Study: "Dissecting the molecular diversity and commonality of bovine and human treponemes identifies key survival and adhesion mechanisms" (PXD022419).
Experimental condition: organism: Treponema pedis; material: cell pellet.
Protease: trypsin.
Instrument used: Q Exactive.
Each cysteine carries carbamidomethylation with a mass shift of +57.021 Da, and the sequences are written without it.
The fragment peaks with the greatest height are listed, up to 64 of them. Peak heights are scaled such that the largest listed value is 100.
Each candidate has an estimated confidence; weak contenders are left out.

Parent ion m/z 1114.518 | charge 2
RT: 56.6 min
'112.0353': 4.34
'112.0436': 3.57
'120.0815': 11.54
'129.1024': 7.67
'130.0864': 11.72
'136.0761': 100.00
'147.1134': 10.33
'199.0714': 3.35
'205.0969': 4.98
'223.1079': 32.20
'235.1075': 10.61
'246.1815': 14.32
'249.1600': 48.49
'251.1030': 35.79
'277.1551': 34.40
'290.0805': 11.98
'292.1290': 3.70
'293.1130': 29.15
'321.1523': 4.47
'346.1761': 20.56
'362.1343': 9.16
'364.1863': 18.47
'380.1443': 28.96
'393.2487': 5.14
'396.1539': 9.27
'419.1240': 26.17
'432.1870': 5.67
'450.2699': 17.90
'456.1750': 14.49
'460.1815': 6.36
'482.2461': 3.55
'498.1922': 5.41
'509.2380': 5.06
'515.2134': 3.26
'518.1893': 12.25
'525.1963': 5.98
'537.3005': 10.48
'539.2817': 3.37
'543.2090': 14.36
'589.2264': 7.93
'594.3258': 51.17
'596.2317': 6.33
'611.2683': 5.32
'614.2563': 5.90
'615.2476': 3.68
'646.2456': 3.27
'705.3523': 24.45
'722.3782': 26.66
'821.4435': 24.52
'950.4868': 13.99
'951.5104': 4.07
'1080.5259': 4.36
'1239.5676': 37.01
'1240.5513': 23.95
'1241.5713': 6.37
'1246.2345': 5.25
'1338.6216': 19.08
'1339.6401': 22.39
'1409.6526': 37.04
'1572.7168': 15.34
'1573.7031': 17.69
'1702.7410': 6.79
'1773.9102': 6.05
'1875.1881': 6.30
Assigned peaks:
m/z 147.1134: y1
m/z 246.1815: y2
m/z 393.2487: y3
m/z 450.2699: y4
m/z 537.3005: y5
m/z 594.3258: y6
m/z 722.3782: y7
m/z 821.4435: y8
m/z 950.4868: y9
m/z 1239.5676: y11
m/z 1338.6216: y12
m/z 1409.6526: y13
m/z 705.3523: y13(2+)
m/z 1572.7168: y14
m/z 277.1551: b2
m/z 364.1863: b3
m/z 129.1024: y1-H2O
m/z 130.0864: y1-NH3
m/z 346.1761: b3-H2O
m/z 509.2380: b4-H2O
m/z 249.1600: a2
m/z 205.0969: int. GF
m/z 223.1079: int. YS-CO
m/z 235.1075: int. YA
m/z 251.1030: int. YS
m/z 290.0805: int. CE
m/z 292.1290: int. SGF
m/z 293.1130: int. YE
m/z 362.1343: int. SYE-H2O
m/z 380.1443: int. SYE
m/z 419.1240: int. CEE
m/z 456.1750: int. YEY
m/z 460.1815: int. AVCE
m/z 518.1893: int. VCEE
m/z 543.2090: int. YSYE
m/z 120.0815: F immonium
m/z 136.0761: Y immonium
Candidate peptides:
1) LYSYEYAVCEEVQGSGFVK	firm, 99%
Monoisotopic mass: 2227.0143 Da
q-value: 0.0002
Order taken from the database: L1-Y2, Y4-E5, C9-E10